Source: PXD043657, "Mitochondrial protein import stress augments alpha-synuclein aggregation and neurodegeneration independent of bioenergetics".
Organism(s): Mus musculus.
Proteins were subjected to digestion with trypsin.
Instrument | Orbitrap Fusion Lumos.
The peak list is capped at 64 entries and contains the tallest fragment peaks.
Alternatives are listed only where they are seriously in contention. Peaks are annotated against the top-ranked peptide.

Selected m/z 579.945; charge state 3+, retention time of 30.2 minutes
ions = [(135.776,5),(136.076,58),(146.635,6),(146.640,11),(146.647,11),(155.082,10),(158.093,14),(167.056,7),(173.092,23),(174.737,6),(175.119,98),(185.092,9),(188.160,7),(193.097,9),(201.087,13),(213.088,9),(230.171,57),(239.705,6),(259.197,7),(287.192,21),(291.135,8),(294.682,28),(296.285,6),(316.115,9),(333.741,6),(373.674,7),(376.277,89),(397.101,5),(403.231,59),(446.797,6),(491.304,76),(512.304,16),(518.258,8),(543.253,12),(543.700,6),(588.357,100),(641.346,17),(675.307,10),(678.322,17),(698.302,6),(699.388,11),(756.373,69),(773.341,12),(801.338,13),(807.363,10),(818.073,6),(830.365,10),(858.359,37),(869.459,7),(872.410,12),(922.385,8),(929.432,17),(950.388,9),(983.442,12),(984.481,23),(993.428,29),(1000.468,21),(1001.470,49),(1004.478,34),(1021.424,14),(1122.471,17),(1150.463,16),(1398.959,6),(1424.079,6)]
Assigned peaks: 376.28 -> y1; 491.30 -> y2; 588.36 -> y3; 294.68 -> y3^2; 201.09 -> b2; 316.12 -> b3; 543.25 -> b5; 801.34 -> b7; 858.36 -> b8; 1021.42 -> b9; 1150.46 -> b10; 699.39 -> y4-H2O; 173.09 -> a2; 773.34 -> a7; 830.37 -> a8; 993.43 -> a9; 1122.47 -> a10; 136.08 -> Imm-Y; 230.17 -> cleaved tag
ID: AEDAREEGYEPDK(tmt) (firm)
Modifications: a TMT 6/10/11-plex tag on K13
Molecular formula: C70[13C]4H113N18[15N]O29
Monoisotopic mass: 1736.8056 Da
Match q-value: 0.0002